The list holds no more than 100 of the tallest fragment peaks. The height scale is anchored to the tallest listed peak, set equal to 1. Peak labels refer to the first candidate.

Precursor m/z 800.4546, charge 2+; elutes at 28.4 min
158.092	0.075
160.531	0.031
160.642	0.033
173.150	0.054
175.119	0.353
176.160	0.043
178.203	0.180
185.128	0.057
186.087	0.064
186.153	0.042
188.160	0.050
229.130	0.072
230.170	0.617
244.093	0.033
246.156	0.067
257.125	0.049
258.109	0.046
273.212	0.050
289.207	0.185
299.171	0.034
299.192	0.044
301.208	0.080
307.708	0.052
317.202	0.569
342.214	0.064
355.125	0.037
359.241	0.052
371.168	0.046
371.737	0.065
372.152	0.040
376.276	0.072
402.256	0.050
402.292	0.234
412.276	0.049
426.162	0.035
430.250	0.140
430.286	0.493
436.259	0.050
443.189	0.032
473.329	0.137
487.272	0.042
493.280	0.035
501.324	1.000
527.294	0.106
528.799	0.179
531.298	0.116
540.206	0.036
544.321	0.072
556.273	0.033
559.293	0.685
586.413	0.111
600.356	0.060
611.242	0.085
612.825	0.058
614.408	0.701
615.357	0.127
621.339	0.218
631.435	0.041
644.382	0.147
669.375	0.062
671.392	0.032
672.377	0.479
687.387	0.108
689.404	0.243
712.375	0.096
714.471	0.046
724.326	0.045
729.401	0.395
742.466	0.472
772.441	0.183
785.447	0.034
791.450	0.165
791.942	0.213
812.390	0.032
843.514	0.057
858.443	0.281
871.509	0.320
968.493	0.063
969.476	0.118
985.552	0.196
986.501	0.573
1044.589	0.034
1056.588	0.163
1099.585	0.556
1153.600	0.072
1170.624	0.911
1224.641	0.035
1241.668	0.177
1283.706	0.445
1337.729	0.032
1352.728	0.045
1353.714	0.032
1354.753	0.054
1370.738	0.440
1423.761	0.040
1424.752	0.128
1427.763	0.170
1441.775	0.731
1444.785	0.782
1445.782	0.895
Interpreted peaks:
- 158.092: y1-NH3
- 175.119: y1
- 185.128: int(LA)
- 186.087: int(NA)
- 229.130: y2-NH3
- 230.170: intact tag
- 244.093: int(EN)
- 246.156: y2
- 257.125: int(ANA)
- 258.109: int(QE)
- 289.207: a1
- 299.171: int(NAL)
- 317.202: b1
- 342.214: y3-NH3
- 359.241: y3
- 371.168: int(NANA)
- 372.152: int(QEN)
- 402.292: a2
- 412.276: b2-H2O
- 430.286: b2
- 443.189: int(QENA)
- 473.329: a3
- 501.324: b3
- 527.294: y5-NH3
- 544.321: y5
- 586.413: a4
- 614.408: b4
- 615.357: y6
- 712.375: y7-NH3
- 714.471: a5
- 729.401: y7
- 742.466: b5
- 791.450: p-H2O++
- 791.942: p-NH3++
- 843.514: a6
- 858.443: y8
- 871.509: b6
- 968.493: y9-H2O
- 969.476: y9-NH3
- 985.552: b7
- 986.501: y9
- 1056.588: b8
- 1099.585: y10
- 1153.600: b9-NH3
- 1170.624: b9
- 1224.641: b10-NH3
- 1241.668: b10
- 1283.706: y12
- 1337.729: b11-NH3
- 1354.753: b11
Candidate peptides:
* (tmt)-SLAIQENANALAR - very strong, 99%
Chemical formula: C65[13C]4H119N20[15N]O22
Error: +0.2 ppm
Intensity explained: 60%
Protein match: Fructose-bisphosphate aldolase B (Aldob, Q91Y97)
Residues: 161-173
Species: Mus musculus
Measured neutral mass: 1598.895 Da
Order not shown by the fragments: none

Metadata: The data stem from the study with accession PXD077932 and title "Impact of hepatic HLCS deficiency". Origin (species): Mus musculus. Conditions of this sample: run type: fraction series; material: liver; genotype: Hlcs floxed; time: 24 h fasted; tmt mix: eGFP-injected control and iCre-injected Hlcs liver knockout; fraction: 1. Proteins were subjected to digestion with trypsin. Instrument: Orbitrap Fusion Lumos; fragmentation: HCD.